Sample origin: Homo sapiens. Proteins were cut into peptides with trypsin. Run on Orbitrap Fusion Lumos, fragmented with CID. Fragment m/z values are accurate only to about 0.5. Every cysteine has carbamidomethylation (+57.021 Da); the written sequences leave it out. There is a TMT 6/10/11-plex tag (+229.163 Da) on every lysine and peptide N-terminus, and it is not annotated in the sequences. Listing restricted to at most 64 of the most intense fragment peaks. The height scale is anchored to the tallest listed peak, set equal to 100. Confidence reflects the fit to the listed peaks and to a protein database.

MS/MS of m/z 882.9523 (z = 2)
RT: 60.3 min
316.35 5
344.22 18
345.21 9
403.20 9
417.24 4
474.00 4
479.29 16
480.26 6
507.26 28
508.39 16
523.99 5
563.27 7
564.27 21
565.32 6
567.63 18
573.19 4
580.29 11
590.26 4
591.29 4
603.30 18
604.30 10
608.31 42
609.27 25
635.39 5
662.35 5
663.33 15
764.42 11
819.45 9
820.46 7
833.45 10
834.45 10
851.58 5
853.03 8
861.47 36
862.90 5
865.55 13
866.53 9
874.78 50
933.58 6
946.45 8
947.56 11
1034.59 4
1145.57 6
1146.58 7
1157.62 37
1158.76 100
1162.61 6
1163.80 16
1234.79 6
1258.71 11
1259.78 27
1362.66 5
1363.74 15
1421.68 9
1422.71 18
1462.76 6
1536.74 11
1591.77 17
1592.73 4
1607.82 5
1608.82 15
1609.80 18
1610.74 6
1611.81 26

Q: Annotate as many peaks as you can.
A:
ion	m/z
y3 +VER	403.20
y5 +AE	603.30
y7 +SE	819.45
y10 +PQL	1157.62
y11 +T	1258.71
y12 +Y	1421.68
b1 +N	344.22
b2 +Y	507.26
b3 +T	608.31
b5 +PQ	833.45
b6 +L	946.45
b8 +SE	1162.61
b10 +AE	1362.66
b3-H2O	590.26
b3-NH3	591.29
b8-NH3	1145.57
a1	316.35
a2	479.29
a3	580.29
precursor-NH3²⁺	874.78

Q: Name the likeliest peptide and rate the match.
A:
- NYTPQLSEAEVER [almost certain, 99%]

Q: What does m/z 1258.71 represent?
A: The peak at m/z 1258.71 belongs to y11, i.e. the last 11 residues (TPQLSEAEVER), charge 1+.

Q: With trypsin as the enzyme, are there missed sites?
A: Count: 0.